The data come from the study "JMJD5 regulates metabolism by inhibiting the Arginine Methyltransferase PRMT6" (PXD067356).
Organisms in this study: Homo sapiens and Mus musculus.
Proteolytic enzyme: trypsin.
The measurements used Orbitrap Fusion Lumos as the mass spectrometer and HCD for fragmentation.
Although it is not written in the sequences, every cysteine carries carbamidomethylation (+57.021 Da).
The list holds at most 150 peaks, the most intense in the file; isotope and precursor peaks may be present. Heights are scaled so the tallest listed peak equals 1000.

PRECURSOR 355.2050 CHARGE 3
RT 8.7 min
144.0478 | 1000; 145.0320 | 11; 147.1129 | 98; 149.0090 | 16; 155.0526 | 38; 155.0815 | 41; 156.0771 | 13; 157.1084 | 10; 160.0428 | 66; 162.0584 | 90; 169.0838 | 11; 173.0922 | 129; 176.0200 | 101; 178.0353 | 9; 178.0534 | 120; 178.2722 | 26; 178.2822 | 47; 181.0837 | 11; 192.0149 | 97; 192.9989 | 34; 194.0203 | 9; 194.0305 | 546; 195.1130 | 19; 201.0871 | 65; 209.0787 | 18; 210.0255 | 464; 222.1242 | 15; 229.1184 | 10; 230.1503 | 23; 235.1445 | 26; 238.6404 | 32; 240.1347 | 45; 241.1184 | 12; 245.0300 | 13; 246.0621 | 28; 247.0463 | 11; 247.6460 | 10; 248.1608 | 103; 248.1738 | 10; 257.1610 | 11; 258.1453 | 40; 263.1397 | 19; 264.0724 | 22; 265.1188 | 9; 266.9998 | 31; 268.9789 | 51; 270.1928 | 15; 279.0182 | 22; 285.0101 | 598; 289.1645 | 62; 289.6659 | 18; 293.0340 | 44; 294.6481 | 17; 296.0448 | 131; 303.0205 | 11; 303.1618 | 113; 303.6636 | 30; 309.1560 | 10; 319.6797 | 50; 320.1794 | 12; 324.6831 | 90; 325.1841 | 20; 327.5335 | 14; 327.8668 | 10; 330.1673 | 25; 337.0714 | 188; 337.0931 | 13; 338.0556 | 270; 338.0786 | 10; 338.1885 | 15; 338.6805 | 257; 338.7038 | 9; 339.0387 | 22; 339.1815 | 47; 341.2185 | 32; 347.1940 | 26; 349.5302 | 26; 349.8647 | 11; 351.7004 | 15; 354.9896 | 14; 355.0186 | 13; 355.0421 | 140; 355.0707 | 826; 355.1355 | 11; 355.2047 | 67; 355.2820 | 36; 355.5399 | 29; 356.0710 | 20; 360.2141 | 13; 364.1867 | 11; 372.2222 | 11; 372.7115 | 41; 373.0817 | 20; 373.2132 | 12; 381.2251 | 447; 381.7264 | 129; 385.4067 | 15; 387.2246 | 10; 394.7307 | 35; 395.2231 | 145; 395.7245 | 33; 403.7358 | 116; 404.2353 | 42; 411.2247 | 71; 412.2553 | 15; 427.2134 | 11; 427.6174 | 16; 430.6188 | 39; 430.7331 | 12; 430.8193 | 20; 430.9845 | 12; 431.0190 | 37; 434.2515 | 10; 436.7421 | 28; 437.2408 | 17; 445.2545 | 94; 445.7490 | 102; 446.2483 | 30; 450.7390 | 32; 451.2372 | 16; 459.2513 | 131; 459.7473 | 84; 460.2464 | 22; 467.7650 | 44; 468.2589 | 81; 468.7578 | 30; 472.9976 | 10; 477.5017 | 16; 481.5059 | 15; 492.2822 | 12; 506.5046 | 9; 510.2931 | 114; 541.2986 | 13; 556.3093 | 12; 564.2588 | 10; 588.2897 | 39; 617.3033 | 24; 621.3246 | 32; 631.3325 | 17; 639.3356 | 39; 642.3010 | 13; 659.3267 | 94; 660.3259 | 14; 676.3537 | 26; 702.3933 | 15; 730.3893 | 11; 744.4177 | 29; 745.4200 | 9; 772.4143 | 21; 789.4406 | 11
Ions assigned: y1 (147.1129), y4²⁺ (230.1503), b3²⁺ (238.6404), b4²⁺ (303.1618), b5 (676.3537), b5²⁺ (338.6805), b6 (789.4406), b6²⁺ (395.2231), b7²⁺ (459.2513), y2-H2O (257.1610), y2-NH3 (258.1453), b4-NH3 (588.2897), b4-NH3²⁺ (294.6481), b5-NH3 (659.3267), b5-NH3²⁺ (330.1673), b6-NH3 (772.4143), b7-NH3²⁺ (450.7390), precursor-NH3³⁺ (349.5302), precursor³⁺ (355.2047), b4²⁺+i (303.6636), b5²⁺+i (339.1815), precursor-NH3³⁺+i (349.8647), precursor³⁺+i (355.5399), b6²⁺+i (395.7245), b7-NH3²⁺+i (451.2372), b5-NH3+i (660.3259)
Proposed peptide: RYREAIQK
Reliability: 90%
Modifications: none; Formula: C46H78N16O13; Error: -0.2 ppm; Intensity explained: 14%; From protein: Tetratricopeptide repeat protein 33 (TTC33, Q6PID6); Residues: 74-81; Taxon: Homo sapiens; Neutral mass: 1062.593 Da